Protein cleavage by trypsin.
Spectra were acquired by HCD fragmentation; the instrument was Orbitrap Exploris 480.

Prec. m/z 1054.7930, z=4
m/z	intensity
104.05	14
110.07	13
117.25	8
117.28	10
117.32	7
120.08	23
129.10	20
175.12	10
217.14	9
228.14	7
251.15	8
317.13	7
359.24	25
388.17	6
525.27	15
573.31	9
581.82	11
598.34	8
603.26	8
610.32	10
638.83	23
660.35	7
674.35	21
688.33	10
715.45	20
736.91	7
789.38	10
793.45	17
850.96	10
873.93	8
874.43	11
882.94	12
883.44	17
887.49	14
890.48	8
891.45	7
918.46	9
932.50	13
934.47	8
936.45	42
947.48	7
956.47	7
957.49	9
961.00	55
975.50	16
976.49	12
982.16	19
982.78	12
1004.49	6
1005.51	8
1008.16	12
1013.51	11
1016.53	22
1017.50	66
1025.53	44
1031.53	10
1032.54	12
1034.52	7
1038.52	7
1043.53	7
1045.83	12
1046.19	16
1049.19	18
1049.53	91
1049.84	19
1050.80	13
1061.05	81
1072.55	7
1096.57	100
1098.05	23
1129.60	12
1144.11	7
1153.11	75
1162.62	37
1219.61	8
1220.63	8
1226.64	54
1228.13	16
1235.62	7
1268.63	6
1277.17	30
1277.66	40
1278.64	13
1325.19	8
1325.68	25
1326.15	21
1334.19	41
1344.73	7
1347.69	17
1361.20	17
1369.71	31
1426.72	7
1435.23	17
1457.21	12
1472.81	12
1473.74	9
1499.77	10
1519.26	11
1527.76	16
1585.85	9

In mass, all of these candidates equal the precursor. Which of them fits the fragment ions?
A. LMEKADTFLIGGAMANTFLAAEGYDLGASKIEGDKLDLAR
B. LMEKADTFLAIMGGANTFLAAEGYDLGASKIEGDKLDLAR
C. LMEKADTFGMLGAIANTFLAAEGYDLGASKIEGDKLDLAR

LMEKADTFLIGGAMANTFLAAEGYDLGASKIEGDKLDLAR, choice A.

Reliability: 99%
Interpreted peaks: imm(M) at 104.05 | imm(F) at 120.08 | y1 at 175.12 | a2 at 217.14 | int(IGG) at 228.14 | int(MAN) at 317.13 | y3 at 359.24 | int(AMAN) at 388.17 | b9^2+ at 525.27 | b5 at 573.31 | b10^2+ at 581.82 | b11^2+ at 610.32 | b12^2+ at 638.83 | b13^2+ at 674.35 | b6 at 688.33 | y6 at 715.45 | y14^2+ at 736.91 | b7 at 789.38 | y15^2+ at 793.45 | y16^2+ at 850.96 | b17-H2O^2+ at 873.93 | b17-NH3^2+ at 874.43 | b17^2+ at 882.94 | b17^2+ 13C at 883.44 | y8 at 887.49 | y17^2+ at 932.50 | b8 at 936.45 | b18-H2O^2+ at 947.48 | b18^2+ at 956.47 | y18^2+ at 961.00 | b19-NH3^2+ at 1004.49 | y9 at 1016.53 | y19^2+ at 1025.53 | b9-H2O at 1031.53 | b9-H2O 13C at 1032.54 | b9 at 1049.53 | y20^2+ at 1061.05 | y21^2+ at 1096.57 | y10 at 1129.60 | y22-H2O^2+ at 1144.11 | y22^2+ at 1153.11 | b10 at 1162.62 | y23^2+ at 1226.64 | y24-NH3^2+ at 1268.63 | y24^2+ at 1277.17 | y25-H2O^2+ at 1325.19 | y25-NH3^2+ at 1325.68 | y25^2+ at 1334.19 | y12 at 1344.73 | b13 at 1347.69 | y26-NH3^2+ at 1361.20 | y26^2+ at 1369.71 | y27-NH3^2+ at 1426.72 | y27^2+ at 1435.23 | y14 at 1472.81 | y30-NH3^2+ at 1519.26 | y30^2+ at 1527.76